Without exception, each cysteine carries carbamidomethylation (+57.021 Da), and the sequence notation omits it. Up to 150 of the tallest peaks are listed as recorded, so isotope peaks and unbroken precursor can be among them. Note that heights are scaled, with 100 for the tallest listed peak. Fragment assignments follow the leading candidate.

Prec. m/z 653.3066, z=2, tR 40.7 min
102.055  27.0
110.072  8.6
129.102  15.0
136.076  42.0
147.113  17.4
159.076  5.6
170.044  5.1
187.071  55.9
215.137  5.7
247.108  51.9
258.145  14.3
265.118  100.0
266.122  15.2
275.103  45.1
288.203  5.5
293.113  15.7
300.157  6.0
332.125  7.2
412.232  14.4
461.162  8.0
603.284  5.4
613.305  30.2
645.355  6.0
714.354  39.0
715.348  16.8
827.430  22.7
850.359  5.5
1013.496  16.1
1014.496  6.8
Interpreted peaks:
  102.055 a1
  110.072 imm(H)
  129.102 y1-H2O
  136.076 imm(Y)
  147.113 y1
  159.076 internal-GE-CO
  187.071 internal-GE
  215.137 internal-LT
  258.145 y2-NH3
  265.118 a2
  266.122 internal-HQ
  275.103 b2-H2O
  293.113 b2
  300.157 internal-GEL
  332.125 b3-H2O
  412.232 y3
  461.162 b4-H2O
  613.305 y5
  714.354 y6
  827.430 y7
  1013.496 y9
  1014.496 y9 13C
Putative peptide: EYGELTSNHQK
Reliability: 0.99
Chemical formula: C55H84N16O21; Mass error: -0.8 ppm; Matched intensity: 84%; Bond coverage: 6 of 10; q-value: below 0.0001; Protein: Lipoxygenase (LOX9, I1KH67); Protein positions: 749-759; Residues whose order the peaks leave open: E1-Y2, G3-E4, S7-N8, H9-Q10

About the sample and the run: Source organism: Glycine max. Digestion: trypsin. Acquisition was done on Q Exactive HF.